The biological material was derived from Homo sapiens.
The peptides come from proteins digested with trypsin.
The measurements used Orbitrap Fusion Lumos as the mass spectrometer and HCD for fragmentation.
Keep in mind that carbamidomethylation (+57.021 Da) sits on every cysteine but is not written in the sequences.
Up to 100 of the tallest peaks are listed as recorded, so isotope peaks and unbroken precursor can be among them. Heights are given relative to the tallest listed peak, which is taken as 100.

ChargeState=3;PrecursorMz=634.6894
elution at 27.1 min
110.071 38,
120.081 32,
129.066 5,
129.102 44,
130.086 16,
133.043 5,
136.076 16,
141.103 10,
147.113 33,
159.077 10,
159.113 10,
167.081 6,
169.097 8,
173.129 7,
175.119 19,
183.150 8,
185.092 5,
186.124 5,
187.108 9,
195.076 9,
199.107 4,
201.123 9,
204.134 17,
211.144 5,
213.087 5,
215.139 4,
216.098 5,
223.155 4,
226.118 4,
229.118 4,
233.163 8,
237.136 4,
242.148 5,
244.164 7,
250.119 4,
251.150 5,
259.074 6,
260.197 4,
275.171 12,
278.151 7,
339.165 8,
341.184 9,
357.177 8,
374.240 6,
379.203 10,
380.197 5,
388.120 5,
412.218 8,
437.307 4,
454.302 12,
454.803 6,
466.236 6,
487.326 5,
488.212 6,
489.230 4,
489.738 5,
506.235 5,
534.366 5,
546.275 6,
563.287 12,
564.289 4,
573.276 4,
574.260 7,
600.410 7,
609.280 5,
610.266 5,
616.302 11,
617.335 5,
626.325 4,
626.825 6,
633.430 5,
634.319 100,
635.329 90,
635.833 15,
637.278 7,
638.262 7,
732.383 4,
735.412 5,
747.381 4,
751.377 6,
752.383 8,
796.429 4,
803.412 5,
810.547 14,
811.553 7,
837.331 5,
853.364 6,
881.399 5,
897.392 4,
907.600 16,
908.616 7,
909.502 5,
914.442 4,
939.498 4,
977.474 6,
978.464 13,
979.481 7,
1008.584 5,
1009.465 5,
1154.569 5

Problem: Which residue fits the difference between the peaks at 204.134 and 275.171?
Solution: The difference is 71.037, which corresponds to alanine (A), residue mass 71.037.

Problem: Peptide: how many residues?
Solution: The peptide has 17 residues.

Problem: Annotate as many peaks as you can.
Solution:
147.113  y1 +K
204.134  y2 +G
275.171  y3 +A
374.240  y4 +V
487.326  y5 +L
244.164  y5(2+)
600.410  y6 +L
810.547  y8 +PI
907.600  y9 +P
454.302  y9(2+)
129.102  y1-18
130.086  y1-17
186.124  y2-18
187.108  y2-17
259.074  b2-17
388.120  b3-17
637.278  b5-18
638.262  b5-17
489.230  b8-18(2+)
341.184  internal PDK
534.366  internal PPILL
633.430  internal PPILLV
110.071  Imm-H
454.803  y9(2+) isotope
811.553  y8 isotope

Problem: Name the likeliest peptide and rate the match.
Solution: QM[Oxidation]ELHPDKPPILLVAGK, 99%

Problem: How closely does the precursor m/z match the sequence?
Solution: Calculation gives m/z 634.6888, hence an error of +1.0 ppm.

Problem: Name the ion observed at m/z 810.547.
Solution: m/z 810.547 corresponds to y8, i.e. the last 8 residues (PILLVAGK), charge 1+.

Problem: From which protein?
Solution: Unconventional myosin-VI (MYO6, Q9UM54), residues 1214 to 1230.